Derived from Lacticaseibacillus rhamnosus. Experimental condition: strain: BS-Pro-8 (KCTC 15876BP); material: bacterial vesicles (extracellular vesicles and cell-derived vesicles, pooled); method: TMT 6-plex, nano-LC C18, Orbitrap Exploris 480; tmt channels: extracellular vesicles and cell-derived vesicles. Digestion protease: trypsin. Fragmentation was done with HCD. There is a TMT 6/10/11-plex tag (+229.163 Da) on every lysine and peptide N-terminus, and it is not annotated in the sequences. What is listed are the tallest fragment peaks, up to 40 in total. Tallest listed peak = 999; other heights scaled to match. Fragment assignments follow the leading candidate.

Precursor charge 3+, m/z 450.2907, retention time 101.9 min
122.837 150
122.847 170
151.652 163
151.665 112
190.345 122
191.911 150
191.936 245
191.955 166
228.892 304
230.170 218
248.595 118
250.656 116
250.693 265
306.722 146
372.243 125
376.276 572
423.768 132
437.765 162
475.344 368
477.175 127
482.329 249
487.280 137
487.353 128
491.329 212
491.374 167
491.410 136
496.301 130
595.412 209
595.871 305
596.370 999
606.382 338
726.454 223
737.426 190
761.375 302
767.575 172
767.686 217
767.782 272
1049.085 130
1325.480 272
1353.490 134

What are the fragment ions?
{"376.276": "y(1) +K", "475.344": "y(2) +V", "606.382": "y(3) +M", "737.426": "y(4) +M", "306.722": "b(3)^2 +RII", "372.243": "b(4)^2 +M", "437.765": "b(5)^2 +M", "482.329": "b(2)-17", "595.412": "b(3)-17", "726.454": "b(4)-17", "230.170": "whole tag"}

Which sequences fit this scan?
RIIMMVK
Est. probability: 0.95

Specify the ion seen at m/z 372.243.
You are looking at b(4)^2 at m/z 372.243, which corresponds to the first 4 residues (RIIM), charge 2+.

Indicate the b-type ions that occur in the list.
b3, b4 and b5.

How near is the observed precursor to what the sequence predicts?
The calculated m/z equals 450.2906; accordingly, the error equals +0.2 ppm.

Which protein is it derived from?
6-phosphogluconate dehydrogenase, decarboxylating (CYJ91_00845, A0AAP8J1E1), residues 69 to 75; the same sequence is also encoded elsewhere (other genes: 1).